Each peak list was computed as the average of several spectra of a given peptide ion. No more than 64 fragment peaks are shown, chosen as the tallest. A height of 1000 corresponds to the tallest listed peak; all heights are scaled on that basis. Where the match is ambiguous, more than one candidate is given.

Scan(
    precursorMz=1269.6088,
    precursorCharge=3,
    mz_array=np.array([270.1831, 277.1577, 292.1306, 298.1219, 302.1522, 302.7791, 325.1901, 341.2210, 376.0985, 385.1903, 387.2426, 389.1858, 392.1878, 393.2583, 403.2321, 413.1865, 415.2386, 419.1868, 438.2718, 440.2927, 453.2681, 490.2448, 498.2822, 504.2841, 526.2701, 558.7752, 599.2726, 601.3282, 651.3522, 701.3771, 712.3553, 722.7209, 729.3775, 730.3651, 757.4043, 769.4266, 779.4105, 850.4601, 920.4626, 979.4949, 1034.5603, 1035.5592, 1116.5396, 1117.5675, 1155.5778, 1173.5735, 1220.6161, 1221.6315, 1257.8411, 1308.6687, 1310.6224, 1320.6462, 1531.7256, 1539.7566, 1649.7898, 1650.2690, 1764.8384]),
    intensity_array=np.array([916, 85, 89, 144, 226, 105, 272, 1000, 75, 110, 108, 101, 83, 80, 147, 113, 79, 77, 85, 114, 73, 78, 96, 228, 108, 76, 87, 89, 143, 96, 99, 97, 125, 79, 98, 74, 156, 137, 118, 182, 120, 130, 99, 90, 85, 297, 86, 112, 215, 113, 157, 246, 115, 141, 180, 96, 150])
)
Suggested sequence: WQGPFISLN(+0.98)C(+57.02)AALNENLLDSELFGHEAGAFTGAQK [uncertain] or WQGPFISLNC(+57.02)AALN(+0.98)ENLLDSELFGHEAGAFTGAQK [outside chance] or WQGPFISLNC(+57.02)AALNEN(+0.98)LLDSELFGHEAGAFTGAQK [outside chance]
The site of the modification is ambiguous.
Protein: Psp operon transcriptional activator (pspF, P37344)
Residues: 56-90
Organism: Escherichia coli
Fragment matches for the leading candidate: y4 (403.2321), y5 (504.2841), y6 (651.3522), y8 (779.4105), y9 (850.4601), y10 (979.4949), y10++ (490.2448), y11 (1116.5396), y11++ (558.7752), y12 (1173.5735), y13 (1320.6462), y16 (1649.7898), y17 (1764.8384), y21++ (1117.5675), y29++ (1539.7566), b6 (729.3775), y12-H2O (1155.5778), b2-NH3 (298.1219), b5-NH3 (599.2726), b6-NH3 (712.3553), a6 (701.3771), int GPF (302.1522), int NLL (341.2210), int GPFI (415.2386)

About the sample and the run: The sample is from Escherichia coli. The data were collected using HCD fragmentation.